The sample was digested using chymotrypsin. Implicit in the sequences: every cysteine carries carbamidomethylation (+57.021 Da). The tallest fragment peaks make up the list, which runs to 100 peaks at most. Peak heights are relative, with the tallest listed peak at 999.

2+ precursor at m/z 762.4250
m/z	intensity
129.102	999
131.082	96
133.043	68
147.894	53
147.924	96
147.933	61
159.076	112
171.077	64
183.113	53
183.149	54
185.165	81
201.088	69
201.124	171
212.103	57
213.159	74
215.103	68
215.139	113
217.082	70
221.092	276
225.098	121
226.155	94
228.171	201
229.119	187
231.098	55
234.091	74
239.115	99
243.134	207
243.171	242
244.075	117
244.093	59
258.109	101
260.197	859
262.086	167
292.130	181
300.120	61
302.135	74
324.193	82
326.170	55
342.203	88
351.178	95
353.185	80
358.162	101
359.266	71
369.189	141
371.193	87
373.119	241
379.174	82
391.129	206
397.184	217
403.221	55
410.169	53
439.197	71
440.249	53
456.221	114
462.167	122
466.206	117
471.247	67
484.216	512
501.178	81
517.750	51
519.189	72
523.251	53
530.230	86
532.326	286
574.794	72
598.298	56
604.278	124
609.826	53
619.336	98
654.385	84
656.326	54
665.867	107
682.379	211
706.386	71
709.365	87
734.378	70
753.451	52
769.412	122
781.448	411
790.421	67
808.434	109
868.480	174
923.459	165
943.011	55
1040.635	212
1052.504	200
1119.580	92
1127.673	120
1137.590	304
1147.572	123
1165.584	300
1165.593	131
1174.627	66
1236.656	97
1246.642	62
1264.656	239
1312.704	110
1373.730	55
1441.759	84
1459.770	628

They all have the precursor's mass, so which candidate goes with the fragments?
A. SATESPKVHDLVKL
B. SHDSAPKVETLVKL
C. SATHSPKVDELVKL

The answer is C, SATHSPKVDELVKL.

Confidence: 0.99
Peak annotations:
* 131.082 = a2
* 159.076 = b2
* 243.171 = y2-NH3
* 260.197 = y2
* 324.193 = ELV-H2O internal
* 342.203 = ELV internal
* 358.162 = DEL internal
* 359.266 = y3
* 369.189 = a4
* 379.174 = b4-H2O
* 397.184 = b4
* 440.249 = PKVD internal
* 456.221 = a5
* 466.206 = b5-H2O
* 484.216 = b5
* 517.750 = b10-H2O(2+)
* 682.379 = PKVDEL internal
* 709.365 = b7
* 790.421 = b8-H2O
* 808.434 = b8
* 923.459 = b9
* 1040.635 = y9
* 1052.504 = b10
* 1127.673 = y10
* 1137.590 = a11
* 1147.572 = b11-H2O
* 1165.584 = b11
* 1236.656 = a12
* 1246.642 = b12-H2O
* 1264.656 = b12